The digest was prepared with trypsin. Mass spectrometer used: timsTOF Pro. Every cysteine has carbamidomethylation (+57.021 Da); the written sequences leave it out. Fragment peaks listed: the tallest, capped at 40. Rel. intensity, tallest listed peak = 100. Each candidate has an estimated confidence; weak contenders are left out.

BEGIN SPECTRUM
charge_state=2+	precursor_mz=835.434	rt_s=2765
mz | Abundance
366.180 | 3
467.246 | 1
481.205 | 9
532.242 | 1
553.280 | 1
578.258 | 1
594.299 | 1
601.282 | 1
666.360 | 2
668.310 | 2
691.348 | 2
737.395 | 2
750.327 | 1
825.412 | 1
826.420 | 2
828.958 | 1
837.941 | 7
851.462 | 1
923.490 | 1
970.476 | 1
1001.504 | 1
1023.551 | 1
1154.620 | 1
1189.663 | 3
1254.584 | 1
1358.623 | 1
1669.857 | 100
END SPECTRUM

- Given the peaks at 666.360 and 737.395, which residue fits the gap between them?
  gap=71.035; residue=alanine (A); residue mass=71.037

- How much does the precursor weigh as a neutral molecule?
  1668.853 Da = 2 × (m/z − 1.00728).

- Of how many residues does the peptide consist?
  A total of 14 residues.

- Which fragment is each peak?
  1669.857 precursor; 481.205 b4; 1189.663 y10; 366.180 b3; 666.360 y5; 826.420 precursor-H2O(2+); 691.348 b6; 737.395 y6; 553.280 y4; 578.258 b5; 467.246 b8(2+)

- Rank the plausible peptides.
  HDLDPIEIALSYQR (very strong)

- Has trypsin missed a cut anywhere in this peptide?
  No.

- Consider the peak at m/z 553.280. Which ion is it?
  Peak at m/z 553.280, assigned y4: the last 4 residues (SYQR), charge 1+.

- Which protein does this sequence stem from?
  Chromosome partitioning protein, ParB family (SAMN05444388_103186, A0A1M7DPR8), residues 134 to 147 (not unique: other genes encoding it, 1).

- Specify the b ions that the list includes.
  b3, b4, b5, b6 and b8.